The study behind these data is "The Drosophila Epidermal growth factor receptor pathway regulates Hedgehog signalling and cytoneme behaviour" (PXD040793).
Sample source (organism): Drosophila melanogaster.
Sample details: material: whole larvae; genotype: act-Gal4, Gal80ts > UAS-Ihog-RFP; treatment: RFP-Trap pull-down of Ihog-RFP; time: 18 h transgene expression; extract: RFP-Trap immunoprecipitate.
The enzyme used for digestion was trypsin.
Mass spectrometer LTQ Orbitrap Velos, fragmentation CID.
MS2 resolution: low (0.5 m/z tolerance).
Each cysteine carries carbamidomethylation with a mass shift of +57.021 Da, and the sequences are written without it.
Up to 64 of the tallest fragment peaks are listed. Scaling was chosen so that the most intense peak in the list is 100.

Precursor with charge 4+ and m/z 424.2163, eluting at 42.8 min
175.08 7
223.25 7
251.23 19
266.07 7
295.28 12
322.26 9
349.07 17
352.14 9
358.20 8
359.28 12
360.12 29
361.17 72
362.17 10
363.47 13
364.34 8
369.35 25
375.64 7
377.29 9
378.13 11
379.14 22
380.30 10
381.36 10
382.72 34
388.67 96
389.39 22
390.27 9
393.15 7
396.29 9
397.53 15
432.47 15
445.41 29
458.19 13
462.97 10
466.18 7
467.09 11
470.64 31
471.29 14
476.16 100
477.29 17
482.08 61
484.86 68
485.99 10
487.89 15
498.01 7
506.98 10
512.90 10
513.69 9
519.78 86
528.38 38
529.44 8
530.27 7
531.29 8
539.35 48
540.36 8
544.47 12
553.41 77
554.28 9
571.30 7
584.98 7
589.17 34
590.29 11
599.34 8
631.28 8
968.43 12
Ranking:
#1 HLTRPDTFHLDGER 0.99
Precursor error: +1.7 ppm
Matched intensity: 52%
Backbone bonds with an ion: 10 of 13
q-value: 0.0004
Protein match: Serpin 4 (Spn42Da, Q7K8Y5)
Residues: 213-226
Observed mass: 1692.836 Da
Fragment assignments: y1+ at 175.08 | a2+ at 223.25 | b2+ at 251.23 | y5++ at 295.28 | b3+ at 352.14 | y3+ at 361.17 | y3+ M+1 at 362.17 | b9+++ at 369.35 | y10+++ at 396.29 | b11+++ at 445.41 | y4-H2O+ at 458.19 | y4+ at 476.16 | y4+ M+1 at 477.29 | y12+++ at 482.08 | b8++ at 484.86 | y8++ at 487.89 | y13+++ at 519.78 | b9++ at 553.41 | y5-H2O+ at 571.30 | y10-H2O++ at 584.98 | y5+ at 589.17 | y5+ M+1 at 590.29 | b8+ at 968.43